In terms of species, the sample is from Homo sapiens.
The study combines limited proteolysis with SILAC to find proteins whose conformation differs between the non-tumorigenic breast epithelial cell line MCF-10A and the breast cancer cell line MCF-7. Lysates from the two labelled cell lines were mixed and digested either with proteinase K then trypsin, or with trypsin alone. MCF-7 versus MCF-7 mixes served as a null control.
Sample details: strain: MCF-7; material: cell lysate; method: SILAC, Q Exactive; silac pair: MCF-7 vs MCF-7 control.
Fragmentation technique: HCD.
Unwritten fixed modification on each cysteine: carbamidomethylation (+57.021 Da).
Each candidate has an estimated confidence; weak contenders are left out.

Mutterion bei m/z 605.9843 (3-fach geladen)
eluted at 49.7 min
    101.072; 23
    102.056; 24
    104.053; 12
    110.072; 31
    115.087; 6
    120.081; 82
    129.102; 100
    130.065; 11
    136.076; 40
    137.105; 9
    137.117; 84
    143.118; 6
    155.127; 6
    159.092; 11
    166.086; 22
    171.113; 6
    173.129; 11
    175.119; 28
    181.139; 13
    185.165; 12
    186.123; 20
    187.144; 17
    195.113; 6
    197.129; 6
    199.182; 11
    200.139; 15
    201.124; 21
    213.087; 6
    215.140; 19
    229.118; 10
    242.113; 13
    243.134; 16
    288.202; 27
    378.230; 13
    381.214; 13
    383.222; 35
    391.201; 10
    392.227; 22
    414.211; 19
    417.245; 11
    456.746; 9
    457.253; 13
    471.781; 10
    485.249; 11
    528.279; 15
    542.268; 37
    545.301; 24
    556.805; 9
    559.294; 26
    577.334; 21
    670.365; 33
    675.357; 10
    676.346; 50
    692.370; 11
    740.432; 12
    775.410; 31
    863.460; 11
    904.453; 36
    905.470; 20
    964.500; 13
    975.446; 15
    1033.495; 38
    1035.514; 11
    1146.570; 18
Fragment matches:
ion	m/z
y1	175.119
y2	288.202
y3	417.245
y4	545.301
y5	676.346
y6	775.410
y7	904.453
y8	1033.495
y9	1146.570
b4	414.211
b5	485.249
b6	542.268
b7	670.365
b8^2	392.227
b9^2	456.746
y4-17	528.279
b8-18^2	383.222
a5	457.253
immonium Q	101.072
immonium E	102.056
immonium M	104.053
Match: RAGEAGKLEEVMQELR
Chance of being right: 99%
Protein: Coronin-1B (CORO1B, Q9BR76) | Residues: 446-461 | Taxon: Homo sapiens | Order not shown by the fragments: R1-E4